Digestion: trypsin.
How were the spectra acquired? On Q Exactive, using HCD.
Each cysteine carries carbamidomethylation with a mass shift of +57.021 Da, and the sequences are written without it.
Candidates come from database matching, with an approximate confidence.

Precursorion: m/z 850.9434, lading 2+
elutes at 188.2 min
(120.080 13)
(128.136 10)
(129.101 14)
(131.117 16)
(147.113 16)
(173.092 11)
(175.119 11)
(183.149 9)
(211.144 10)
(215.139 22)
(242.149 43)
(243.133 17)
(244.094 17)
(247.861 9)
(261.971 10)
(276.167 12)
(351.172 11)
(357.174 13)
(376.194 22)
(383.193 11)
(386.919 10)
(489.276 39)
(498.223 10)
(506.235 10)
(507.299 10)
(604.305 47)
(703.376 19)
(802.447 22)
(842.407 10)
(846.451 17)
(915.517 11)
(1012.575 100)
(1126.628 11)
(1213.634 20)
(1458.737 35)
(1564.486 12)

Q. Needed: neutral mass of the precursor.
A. Mass (neutral) 1699.872 Da, computed as (m/z − 1.00728) × 2.

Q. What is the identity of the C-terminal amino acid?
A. R, arginine.

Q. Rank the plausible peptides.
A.
* IESASSNPIVVDISNR - 99%

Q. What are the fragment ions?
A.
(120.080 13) unassigned
(128.136 10) unassigned
(129.101 14) unassigned
(131.117 16) unassigned
(147.113 16) unassigned
(173.092 11) unassigned
(175.119 11) y(1)
(183.149 9) int PI-CO
(211.144 10) int PI
(215.139 22) a(2)
(242.149 43) unassigned
(243.133 17) b(2)
(244.094 17) unassigned
(247.861 9) unassigned
(261.971 10) unassigned
(276.167 12) unassigned
(351.172 11) unassigned
(357.174 13) unassigned
(376.194 22) y(3)
(383.193 11) b(4)-H2O
(386.919 10) unassigned
(489.276 39) y(4)
(498.223 10) unassigned
(506.235 10) unassigned
(507.299 10) unassigned
(604.305 47) y(5)
(703.376 19) y(6)
(802.447 22) y(7)
(842.407 10) unassigned
(846.451 17) unassigned
(915.517 11) y(8)
(1012.575 100) y(9)
(1126.628 11) y(10)
(1213.634 20) y(11)
(1458.737 35) y(14)
(1564.486 12) unassigned